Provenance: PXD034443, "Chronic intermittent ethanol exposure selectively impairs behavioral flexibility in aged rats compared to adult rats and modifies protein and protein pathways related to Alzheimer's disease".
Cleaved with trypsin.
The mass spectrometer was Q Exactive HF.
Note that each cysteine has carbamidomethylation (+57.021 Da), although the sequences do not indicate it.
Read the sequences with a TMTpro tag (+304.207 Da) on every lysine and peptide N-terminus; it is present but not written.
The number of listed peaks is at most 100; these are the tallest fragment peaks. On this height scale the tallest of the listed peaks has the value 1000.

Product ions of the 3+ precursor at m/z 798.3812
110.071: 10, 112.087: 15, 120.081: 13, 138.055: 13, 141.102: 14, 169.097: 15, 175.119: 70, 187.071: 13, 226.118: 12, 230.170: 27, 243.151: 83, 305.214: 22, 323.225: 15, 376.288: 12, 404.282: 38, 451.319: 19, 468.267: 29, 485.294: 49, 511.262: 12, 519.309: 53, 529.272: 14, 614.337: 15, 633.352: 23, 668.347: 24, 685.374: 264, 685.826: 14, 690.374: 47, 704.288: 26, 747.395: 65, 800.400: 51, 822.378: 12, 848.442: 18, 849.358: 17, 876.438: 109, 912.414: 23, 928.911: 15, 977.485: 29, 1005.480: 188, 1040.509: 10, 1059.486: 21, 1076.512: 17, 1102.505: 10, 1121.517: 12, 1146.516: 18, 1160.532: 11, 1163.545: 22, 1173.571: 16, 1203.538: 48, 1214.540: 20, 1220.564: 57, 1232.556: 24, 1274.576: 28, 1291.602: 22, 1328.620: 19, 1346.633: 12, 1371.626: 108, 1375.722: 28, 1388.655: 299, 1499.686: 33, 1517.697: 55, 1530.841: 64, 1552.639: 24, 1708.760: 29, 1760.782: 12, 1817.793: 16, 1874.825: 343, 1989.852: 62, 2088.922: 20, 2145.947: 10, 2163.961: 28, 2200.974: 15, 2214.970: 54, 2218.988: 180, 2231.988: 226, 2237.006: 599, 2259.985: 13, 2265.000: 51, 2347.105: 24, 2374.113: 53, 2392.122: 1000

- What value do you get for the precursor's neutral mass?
  Result 2392.122 Da; calc: (m/z − 1.00728) × 3.

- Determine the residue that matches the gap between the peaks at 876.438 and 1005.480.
  A difference of 129.042 is observed; it matches glutamate (E), residue mass 129.043.

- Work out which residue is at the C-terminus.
  Arginine, R.

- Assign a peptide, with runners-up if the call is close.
  1. VDGGGGEEPAGSFEDAEGPRR [99%]

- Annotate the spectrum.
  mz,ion
175.12,y1
485.29,y4
243.15,y4^2+
614.34,y5
685.37,y6
800.40,y7
1076.51,y9
1163.55,y10
1220.56,y11
1291.60,y12
1388.66,y13
1517.70,y14
1760.78,y17
1817.79,y18
1874.83,y19
1989.85,y20
404.28,b1
519.31,b2
633.35,b4
690.37,b5
747.40,b6
876.44,b7
1005.48,b8
1173.57,b10
1708.76,b15
468.27,y4-NH3
668.35,y6-NH3
912.41,y8-NH3
1059.49,y9-NH3
1146.52,y10-NH3
1203.54,y11-NH3
1274.58,y12-NH3
1371.63,y13-NH3
685.83,y13-H2O^2+
1499.69,y14-H2O
928.91,y19-H2O^2+
376.29,a1
848.44,a7
977.49,a8
141.10,int. PA-CO
169.10,int. PA
187.07,int. GE
226.12,int. PAG
112.09,Imm-R-NH3
120.08,Imm-F
305.21,intact tag

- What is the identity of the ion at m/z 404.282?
  The ion observed at m/z 404.282 is b1. It represents the first residue (V), charge 1+.

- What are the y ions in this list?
  y1, y4, y5, y6, y7, y9, y10, y11, y12, y13, y14, y17, y18, y19 and y20.